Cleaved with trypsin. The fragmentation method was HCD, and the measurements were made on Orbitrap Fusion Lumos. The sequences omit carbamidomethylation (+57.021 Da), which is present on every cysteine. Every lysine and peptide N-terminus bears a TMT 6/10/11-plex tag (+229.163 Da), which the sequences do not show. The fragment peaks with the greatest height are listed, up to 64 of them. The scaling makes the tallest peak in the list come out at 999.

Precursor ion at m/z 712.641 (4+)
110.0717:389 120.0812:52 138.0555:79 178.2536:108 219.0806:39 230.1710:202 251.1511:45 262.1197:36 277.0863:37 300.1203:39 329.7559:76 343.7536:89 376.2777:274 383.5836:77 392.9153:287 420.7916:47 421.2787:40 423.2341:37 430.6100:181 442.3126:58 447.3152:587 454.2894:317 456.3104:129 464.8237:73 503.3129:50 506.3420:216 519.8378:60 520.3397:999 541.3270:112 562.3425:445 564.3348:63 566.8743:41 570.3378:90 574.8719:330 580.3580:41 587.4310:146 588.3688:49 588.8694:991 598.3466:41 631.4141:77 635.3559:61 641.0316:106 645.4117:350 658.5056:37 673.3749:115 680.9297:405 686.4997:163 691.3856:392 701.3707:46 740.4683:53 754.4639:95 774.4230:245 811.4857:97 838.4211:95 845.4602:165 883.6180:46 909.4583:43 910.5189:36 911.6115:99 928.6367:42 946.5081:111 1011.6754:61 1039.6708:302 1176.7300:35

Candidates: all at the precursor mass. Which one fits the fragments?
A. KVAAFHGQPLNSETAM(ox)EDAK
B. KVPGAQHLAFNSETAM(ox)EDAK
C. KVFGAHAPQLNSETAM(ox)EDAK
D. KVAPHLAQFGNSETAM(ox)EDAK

B - KVPGAQHLAFNSETAM(ox)EDAK. b and y ions that find a matching peak: 14 for A, 26 for B, 14 for C and 14 for D.

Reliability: confident, 99%
Fragment annotation:
520.34: b6++
588.87: b7++
447.32: y2
562.34: y3
680.93: b9++
691.39: y4
110.07: imm(H)
645.41: b8++
454.29: b9+++
1039.67: b6
392.92: b7+++
376.28: y1
774.42: y5-CH4SO
230.17: intact tag
430.61: b8+++
845.46: y6-CH4SO
686.50: b2
587.43: b1
456.31: b5++
673.37: y4-H2O
541.33: b11+++
946.51: y7-CH4SO
911.61: b5
811.49: b11++
838.42: y5
754.46: b10++
570.34: b12+++
343.75: b2++
1011.68: a6
120.08: imm(F)
503.31: b10+++
420.79: b4++
883.62: a5
251.15: internal-HL
909.46: y6
580.36: b7-NH3++
219.08: internal-AM(ox)
277.09: internal-M(ox)E
658.51: a2
262.12: internal-FN
910.52: b13-H2O++
1176.73: b7